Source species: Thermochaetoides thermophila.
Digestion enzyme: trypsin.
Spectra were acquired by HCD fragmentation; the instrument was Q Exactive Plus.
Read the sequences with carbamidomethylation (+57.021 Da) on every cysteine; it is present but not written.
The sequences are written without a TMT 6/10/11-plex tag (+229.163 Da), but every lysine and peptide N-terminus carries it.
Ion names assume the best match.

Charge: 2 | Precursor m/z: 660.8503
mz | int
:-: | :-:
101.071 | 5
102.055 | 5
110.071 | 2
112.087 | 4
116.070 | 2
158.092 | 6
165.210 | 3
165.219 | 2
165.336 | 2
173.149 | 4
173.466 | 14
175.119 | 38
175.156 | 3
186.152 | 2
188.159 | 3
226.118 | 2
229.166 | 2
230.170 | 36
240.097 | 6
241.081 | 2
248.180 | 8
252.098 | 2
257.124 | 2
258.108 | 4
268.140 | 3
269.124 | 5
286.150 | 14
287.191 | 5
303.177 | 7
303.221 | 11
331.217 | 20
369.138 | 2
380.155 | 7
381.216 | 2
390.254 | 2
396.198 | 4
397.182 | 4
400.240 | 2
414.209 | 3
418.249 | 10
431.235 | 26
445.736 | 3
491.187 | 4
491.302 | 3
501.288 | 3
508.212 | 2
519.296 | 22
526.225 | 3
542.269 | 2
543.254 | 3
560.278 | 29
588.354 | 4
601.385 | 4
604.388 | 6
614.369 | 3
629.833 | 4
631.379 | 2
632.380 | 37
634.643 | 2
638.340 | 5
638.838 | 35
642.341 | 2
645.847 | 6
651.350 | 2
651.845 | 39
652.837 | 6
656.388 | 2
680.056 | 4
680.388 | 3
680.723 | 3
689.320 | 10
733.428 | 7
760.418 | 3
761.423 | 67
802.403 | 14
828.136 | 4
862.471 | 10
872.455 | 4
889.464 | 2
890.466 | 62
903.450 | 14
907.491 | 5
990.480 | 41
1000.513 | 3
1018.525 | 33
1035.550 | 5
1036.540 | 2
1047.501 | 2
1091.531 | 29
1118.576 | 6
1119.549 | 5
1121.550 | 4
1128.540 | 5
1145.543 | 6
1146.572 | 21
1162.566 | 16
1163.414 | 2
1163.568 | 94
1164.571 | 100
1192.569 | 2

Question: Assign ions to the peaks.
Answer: 175.12 (y1); 303.18 (y2); 431.24 (y3); 560.28 (y4); 689.32 (y5); 802.40 (y6); 903.45 (y7); 990.48 (y8); 331.22 (b1); 418.25 (b2); 519.30 (b3); 632.38 (b4); 761.42 (b5); 890.47 (b6); 1018.53 (b7); 1146.57 (b8); 158.09 (y1-NH3); 286.15 (y2-NH3); 414.21 (y3-NH3); 542.27 (y4-H2O); 543.25 (y4-NH3); 400.24 (b2-H2O); 501.29 (b3-H2O); 614.37 (b4-H2O); 872.46 (b6-H2O); 1000.51 (b7-H2O); 303.22 (a1); 390.25 (a2); 491.30 (a3); 604.39 (a4); 733.43 (a5); 862.47 (a6); 651.85 (p-H2O(2+)); 240.10 (EQ-H2O internal); 257.12 (QQ internal); 258.11 (EQ internal); 101.07 (imm(Q)); 102.06 (imm(E)); 112.09 (imm(R-NH3)); 230.17 (cleaved tag)

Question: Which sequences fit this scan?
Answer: TSTLEEQQR [almost certain, 99%]